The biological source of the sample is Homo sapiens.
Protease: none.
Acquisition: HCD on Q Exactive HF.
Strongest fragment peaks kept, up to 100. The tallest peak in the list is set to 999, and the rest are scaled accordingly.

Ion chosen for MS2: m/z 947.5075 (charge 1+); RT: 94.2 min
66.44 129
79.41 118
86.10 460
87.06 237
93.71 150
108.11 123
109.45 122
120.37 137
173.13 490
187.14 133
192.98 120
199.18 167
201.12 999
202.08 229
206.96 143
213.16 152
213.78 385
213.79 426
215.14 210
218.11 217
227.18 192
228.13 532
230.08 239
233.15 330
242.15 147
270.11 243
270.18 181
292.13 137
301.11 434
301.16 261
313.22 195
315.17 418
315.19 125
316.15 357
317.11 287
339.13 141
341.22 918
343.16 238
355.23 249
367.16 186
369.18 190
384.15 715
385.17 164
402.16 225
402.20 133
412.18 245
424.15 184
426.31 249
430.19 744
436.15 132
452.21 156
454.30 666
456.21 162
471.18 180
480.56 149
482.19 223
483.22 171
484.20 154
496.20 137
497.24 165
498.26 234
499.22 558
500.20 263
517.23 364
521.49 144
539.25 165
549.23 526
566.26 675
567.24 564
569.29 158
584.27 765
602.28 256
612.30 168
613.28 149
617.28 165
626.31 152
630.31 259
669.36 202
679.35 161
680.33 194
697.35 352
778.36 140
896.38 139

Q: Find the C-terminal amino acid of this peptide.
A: Leucine or isoleucine, i.e. L/I.

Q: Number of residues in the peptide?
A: Residue count: 9.

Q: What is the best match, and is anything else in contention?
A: SLNDATITL [high]

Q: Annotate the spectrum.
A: 86.10 -> immonium L/I; 87.06 -> immonium N; 173.13 -> a(2); 201.12 -> b(2); 215.14 -> y(2)-H2O; 233.15 -> y(2); 301.11 -> internal-NDA; 315.17 -> b(3); 343.16 -> internal-LND; 402.16 -> internal-NDAT; 402.20 -> a(4); 412.18 -> b(4)-H2O; 430.19 -> b(4); 483.22 -> b(5)-H2O; 484.20 -> b(5)-NH3; 584.27 -> b(6)-H2O; 602.28 -> b(6); 697.35 -> b(7)-H2O

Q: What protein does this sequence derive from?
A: Nectin-3 (NECTIN3, Q9NQS3), residues 127 to 135.

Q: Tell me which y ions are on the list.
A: y2.

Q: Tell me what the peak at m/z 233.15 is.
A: It is y(2) at m/z 233.15: the last 2 residues (TL), charge 1+.